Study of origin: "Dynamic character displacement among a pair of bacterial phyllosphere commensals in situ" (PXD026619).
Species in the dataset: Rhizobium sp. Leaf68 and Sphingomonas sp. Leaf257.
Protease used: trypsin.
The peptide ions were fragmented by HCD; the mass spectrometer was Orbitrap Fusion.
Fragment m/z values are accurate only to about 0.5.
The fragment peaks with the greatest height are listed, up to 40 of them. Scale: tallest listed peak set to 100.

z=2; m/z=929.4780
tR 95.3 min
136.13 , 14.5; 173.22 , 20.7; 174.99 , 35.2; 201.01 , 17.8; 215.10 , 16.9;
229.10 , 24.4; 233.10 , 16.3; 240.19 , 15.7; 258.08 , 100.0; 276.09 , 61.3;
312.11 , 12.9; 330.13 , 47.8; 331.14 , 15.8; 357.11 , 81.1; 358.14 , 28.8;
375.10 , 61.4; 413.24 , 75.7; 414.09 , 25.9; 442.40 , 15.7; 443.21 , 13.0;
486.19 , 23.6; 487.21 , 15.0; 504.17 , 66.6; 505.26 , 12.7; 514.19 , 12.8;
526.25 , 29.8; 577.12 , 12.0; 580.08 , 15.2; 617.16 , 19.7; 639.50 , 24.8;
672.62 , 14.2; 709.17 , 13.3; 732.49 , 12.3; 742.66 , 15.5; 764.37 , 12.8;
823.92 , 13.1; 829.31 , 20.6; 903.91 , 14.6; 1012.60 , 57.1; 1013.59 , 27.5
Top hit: [Carbamyl]-MTVELNDPYILIHEK [55%] / another sequence or form [45%]
Explained peaks: {"imm. Y": 136.13, "b(1)": 174.99, "b(2)-H2O": 258.08, "y(2) or b(2)": 276.09, "b(3)-H2O": 357.11, "b(3)-H2O M+1": 358.14, "b(3)": 375.10, "y(3)": 413.24, "y(3) M+1": 414.09, "b(4)-H2O": 486.19, "b(4)": 504.17, "b(4) M+1": 505.26, "y(4)": 526.25, "b(5)": 617.16, "b(7)-NH3": 829.31, "y(8)": 1012.60, "y(8) M+1": 1013.59}